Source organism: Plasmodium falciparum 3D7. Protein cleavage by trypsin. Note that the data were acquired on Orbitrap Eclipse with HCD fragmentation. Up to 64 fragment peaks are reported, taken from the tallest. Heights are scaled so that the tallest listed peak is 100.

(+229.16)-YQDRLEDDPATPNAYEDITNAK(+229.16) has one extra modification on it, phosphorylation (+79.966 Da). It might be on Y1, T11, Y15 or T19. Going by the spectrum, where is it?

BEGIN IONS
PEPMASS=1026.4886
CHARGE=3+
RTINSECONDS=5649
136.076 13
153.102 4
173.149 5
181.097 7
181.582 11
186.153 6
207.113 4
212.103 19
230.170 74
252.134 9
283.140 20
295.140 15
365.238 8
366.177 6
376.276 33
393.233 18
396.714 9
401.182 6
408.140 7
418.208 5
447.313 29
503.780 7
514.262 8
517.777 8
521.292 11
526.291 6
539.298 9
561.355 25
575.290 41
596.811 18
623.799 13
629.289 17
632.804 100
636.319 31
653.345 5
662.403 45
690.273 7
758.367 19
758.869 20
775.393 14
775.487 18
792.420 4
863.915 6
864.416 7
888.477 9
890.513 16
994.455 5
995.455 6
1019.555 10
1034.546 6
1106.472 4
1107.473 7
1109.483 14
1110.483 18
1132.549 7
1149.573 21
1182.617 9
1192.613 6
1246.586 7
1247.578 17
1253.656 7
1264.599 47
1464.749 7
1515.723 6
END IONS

The site is T11, and the peptide is written (+229.16)-YQDRLEDDPAT(+79.97)PNAYEDITNAK(+229.16). A modification at T11 accounts for y8 at 1182.617, y9 at 1253.656 and y11 at 1464.749, whereas one at Y15 does not. Localization to T11 is in line with y4 at 662.403, y5 at 775.487 and y6 at 890.513; localization to T19 is not. Putting the modification on T11 matches b7 2+ at 575.290, b8 2+ at 632.804 and b8 at 1264.599; putting it on Y1 does not.

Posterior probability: 99%
Marked peaks: 632.804 (b8 2+) | 230.170 (cleaved tag) | 1264.599 (b8) | 662.403 (y4) | 575.290 (b7 2+) | 376.276 (y1) | 636.319 (b3) | 447.313 (y2) | 561.355 (y3) | 1149.573 (b7) | 283.140 (internal PNA) | 758.869 (b11-H3PO4 2+ isotope) | 212.103 (internal PN) | 758.367 (b11-H3PO4 2+) | 775.487 (y5) | 393.233 (b1) | 1247.578 (b8-NH3) | 890.513 (y6) | 775.393 (b4-NH3) | 623.799 (b8-H2O 2+) | 136.076 (imm Y) | 521.292 (b2) | 1019.555 (y7) | 888.477 (b5-NH3) | 396.714 (b4 2+) | 1182.617 (y8) | 365.238 (a1) | 517.777 (b6 2+) | 514.262 (internal DRLE) | 864.416 (b13-H3PO4 2+ isotope) | 1132.549 (b7-NH3) | 408.140 (internal YED) | 1246.586 (b8-H2O) | 1464.749 (y11) | 690.273 (internal PNAYED) | 1253.656 (y9) | 1515.723 (b11-H3PO4) | 1034.546 (b6) | 863.915 (b13-H3PO4 2+) | 792.420 (b4)